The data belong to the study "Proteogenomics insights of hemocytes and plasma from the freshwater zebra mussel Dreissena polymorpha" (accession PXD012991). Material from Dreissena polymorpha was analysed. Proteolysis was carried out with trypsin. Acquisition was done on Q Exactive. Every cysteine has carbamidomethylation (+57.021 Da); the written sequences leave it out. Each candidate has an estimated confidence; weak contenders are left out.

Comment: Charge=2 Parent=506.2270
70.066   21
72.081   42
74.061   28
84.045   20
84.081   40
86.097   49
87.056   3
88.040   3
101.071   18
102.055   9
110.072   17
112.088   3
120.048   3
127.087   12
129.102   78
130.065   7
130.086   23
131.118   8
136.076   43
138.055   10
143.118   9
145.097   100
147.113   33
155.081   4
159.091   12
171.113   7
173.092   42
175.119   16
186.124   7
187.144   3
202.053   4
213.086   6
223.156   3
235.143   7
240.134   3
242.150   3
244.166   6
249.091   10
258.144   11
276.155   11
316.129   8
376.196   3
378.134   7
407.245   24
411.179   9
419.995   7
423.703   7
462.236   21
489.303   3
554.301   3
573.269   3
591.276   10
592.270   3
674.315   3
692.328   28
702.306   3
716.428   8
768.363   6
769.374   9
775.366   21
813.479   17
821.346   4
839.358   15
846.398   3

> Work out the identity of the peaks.
147.113 = y1 +K; 276.155 = y2 +E; 462.236 = y3 +W; 591.276 = y4 +E; 692.328 = y5 +T; 839.358 = y6 +M[Oxidation]; 173.092 = b2 +TA; 129.102 = y1-H2O; 130.086 = y1-NH3; 258.144 = y2-H2O; 573.269 = y4-H2O; 674.315 = y5-H2O; 775.366 = y6-CH4SO; 821.346 = y6-H2O; 411.179 = y6-H2O^2+; 846.398 = y7-CH4SO; 155.081 = b2-H2O; 74.061 = a1; 145.097 = a2; 378.134 = internal M[Oxidation]TE; 84.045 = Imm-E-H2O; 84.081 = Imm-K-NH3; 102.055 = Imm-E; 159.091 = Imm-W

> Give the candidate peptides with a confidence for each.
TAM[Oxidation]TEWEK (almost certain, 99%)

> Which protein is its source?
Metalloendopeptidase (DPMN_132826, A0A9D4FVU7), residues 155 to 162.